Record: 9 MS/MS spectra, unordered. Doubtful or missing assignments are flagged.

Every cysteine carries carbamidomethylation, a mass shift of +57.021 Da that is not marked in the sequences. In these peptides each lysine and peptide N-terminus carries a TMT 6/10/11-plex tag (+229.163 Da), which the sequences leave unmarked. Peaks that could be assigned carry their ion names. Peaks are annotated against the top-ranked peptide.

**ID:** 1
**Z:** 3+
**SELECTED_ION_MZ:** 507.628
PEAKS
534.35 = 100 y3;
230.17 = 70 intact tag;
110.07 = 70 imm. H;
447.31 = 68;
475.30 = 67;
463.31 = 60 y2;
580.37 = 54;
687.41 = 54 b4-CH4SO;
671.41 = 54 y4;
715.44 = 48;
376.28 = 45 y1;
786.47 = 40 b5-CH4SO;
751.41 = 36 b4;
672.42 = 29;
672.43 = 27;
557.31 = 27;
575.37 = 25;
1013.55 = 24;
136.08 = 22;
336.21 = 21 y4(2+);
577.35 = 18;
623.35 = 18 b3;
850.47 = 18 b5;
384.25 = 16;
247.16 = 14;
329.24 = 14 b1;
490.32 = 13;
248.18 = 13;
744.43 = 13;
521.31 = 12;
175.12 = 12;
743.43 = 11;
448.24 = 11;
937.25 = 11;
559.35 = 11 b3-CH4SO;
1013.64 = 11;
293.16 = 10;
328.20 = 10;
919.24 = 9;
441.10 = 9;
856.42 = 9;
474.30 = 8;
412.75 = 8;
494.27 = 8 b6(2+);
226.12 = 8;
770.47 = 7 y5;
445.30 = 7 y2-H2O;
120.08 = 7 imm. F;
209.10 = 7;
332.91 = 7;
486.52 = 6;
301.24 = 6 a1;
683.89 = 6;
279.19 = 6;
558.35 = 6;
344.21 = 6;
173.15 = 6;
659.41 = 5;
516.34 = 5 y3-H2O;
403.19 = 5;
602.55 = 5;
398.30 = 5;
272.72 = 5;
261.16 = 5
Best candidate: VFM(+15.99)QVHASK
Probability: 99%
Monoisotopic mass: 1519.8587 Da
Species: Mus musculus
Measured neutral mass: 1519.862 Da

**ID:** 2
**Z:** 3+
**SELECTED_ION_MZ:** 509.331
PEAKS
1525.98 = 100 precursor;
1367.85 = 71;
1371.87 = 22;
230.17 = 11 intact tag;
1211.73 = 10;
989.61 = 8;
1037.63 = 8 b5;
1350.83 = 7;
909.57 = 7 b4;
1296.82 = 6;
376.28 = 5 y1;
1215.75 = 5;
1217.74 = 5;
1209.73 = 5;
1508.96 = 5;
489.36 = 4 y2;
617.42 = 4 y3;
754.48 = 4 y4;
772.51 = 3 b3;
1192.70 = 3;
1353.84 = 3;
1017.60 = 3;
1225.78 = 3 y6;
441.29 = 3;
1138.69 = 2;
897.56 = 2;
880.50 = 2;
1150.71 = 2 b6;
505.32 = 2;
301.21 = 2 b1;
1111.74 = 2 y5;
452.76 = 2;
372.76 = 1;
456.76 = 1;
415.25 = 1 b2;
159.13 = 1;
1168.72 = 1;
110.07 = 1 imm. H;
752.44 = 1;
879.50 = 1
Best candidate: ANKHQIK
Probability: 90%
Monoisotopic mass: 1524.9709 Da
Species: Mus musculus
Measured neutral mass: 1524.971 Da

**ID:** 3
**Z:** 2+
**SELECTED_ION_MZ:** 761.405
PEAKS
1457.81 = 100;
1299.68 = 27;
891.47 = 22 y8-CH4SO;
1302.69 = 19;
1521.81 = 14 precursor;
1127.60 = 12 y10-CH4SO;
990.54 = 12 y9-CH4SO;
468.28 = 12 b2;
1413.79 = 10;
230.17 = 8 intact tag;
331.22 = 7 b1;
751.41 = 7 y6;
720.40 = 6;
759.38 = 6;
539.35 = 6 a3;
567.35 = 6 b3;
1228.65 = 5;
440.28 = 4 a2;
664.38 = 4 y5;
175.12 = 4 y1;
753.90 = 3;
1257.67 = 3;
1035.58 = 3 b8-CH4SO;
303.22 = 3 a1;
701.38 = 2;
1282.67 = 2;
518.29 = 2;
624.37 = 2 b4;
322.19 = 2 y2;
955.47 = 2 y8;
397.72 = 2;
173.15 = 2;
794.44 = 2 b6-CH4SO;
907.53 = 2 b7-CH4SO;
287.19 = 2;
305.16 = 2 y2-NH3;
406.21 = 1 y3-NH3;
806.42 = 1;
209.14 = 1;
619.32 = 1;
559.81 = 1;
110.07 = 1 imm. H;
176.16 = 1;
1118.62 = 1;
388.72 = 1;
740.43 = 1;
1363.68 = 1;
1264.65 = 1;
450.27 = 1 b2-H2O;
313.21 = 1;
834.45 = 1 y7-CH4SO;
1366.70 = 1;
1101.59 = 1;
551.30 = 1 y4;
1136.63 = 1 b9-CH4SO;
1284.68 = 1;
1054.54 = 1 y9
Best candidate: THVGM(+15.99)SIQTFR
Probability: 99%
Monoisotopic mass: 1520.7972 Da
Species: Mus musculus
Measured neutral mass: 1520.795 Da

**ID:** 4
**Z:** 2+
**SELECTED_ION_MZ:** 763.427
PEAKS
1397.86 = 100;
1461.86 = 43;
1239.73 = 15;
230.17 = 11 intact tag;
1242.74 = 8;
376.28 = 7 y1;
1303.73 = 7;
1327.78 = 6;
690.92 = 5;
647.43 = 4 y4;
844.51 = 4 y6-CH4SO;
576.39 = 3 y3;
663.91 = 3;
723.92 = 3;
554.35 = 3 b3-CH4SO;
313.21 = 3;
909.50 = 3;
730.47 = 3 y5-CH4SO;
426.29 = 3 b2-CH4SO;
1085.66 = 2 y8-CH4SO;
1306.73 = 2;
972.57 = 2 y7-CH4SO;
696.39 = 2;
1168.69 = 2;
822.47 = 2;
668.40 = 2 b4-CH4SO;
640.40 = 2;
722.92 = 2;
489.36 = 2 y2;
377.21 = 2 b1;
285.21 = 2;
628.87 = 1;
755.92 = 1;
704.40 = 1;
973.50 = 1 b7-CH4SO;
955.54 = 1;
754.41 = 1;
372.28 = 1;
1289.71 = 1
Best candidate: M(+15.99)LQNM(+15.99)ASIK
Probability: 90%
Monoisotopic mass: 1524.8410 Da
Species: Mus musculus
Measured neutral mass: 1524.839 Da

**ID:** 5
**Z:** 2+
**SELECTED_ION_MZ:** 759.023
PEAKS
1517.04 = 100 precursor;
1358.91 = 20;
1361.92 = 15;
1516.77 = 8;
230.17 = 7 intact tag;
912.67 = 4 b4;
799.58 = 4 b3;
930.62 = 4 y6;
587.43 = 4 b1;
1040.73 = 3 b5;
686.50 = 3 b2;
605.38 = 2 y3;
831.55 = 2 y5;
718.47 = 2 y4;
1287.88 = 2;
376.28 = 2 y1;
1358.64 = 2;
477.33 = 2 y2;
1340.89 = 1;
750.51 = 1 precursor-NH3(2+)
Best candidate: KVLIQTK
Probability: 99%
Monoisotopic mass: 1516.0321 Da
Species: Mus musculus
Measured neutral mass: 1516.031 Da

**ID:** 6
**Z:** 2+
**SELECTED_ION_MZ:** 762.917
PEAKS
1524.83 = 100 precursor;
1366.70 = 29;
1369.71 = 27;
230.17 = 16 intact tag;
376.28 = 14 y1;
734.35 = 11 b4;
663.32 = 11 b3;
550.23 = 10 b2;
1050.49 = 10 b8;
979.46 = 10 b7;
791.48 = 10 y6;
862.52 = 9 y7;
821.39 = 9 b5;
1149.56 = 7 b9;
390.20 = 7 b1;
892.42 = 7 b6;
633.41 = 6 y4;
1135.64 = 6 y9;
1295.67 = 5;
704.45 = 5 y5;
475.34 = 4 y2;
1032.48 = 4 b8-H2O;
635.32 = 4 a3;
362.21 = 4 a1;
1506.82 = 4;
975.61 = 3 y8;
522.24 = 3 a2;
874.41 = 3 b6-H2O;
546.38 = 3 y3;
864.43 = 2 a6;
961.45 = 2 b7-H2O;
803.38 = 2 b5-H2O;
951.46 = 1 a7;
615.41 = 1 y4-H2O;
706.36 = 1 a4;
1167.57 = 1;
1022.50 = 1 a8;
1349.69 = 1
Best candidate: CCLASASAVK
Probability: 99%
Monoisotopic mass: 1523.8206 Da
Species: Mus musculus
Measured neutral mass: 1523.819 Da

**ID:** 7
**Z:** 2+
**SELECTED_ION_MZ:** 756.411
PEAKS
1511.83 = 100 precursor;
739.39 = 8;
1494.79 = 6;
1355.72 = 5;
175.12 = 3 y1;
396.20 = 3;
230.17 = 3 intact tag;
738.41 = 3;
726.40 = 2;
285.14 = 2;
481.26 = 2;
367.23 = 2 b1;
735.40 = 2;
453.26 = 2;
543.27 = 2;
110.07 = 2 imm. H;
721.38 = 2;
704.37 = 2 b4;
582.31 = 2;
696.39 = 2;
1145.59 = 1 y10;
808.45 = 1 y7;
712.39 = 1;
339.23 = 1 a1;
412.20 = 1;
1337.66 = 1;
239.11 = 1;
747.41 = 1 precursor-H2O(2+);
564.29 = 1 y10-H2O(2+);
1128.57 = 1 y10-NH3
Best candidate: HHAEHSVGRPR
Probability: 90%
Monoisotopic mass: 1510.8068 Da
Species: Mus musculus
Measured neutral mass: 1510.807 Da

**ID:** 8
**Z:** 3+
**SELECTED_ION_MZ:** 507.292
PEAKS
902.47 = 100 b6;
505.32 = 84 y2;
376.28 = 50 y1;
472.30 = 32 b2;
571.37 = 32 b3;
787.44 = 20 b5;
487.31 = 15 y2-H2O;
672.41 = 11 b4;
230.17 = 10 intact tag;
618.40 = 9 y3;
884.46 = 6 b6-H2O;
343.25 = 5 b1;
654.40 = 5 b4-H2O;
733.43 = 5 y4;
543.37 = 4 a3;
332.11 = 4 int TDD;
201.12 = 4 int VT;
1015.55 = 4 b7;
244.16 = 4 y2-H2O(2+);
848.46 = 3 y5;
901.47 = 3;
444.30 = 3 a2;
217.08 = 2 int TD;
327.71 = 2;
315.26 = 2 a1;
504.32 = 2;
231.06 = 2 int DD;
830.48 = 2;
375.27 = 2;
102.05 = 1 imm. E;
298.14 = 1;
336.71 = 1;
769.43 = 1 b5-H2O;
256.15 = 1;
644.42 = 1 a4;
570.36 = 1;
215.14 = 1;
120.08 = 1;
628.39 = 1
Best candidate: LEVTDDLEK
Probability: 99%
Monoisotopic mass: 1518.8547 Da
Species: Mus musculus
Measured neutral mass: 1518.854 Da

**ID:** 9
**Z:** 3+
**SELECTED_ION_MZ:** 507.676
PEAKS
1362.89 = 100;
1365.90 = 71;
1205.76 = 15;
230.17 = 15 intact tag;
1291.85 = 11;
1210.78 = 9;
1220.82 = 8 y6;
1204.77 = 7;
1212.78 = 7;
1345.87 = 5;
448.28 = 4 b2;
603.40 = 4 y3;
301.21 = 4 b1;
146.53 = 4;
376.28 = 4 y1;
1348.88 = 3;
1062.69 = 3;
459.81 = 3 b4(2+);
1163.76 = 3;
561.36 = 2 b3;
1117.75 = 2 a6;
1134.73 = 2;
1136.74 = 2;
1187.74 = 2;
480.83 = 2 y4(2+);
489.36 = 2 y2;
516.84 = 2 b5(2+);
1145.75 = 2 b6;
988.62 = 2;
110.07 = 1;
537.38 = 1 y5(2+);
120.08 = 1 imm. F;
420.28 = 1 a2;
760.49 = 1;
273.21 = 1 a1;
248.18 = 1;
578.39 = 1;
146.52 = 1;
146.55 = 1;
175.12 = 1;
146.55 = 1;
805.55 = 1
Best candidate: AFLKNLK
Probability: 45%
Also possible: AFIKNIK [45%]
I/L variants: identical fragment masses.
Measured neutral mass: 1520.006 Da

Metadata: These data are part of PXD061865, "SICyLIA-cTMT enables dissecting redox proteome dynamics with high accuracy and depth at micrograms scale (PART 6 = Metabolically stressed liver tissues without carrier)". In terms of species, the sample is from Mus musculus. Recorded for this sample: strain: C57BL/6J background; material: liver; tmt channels: wild type and ob/ob mouse livers. The proteins had been digested by trypsin. Run on Orbitrap Fusion Lumos. Charge deconvolution was applied to those fragments whose charge was readable.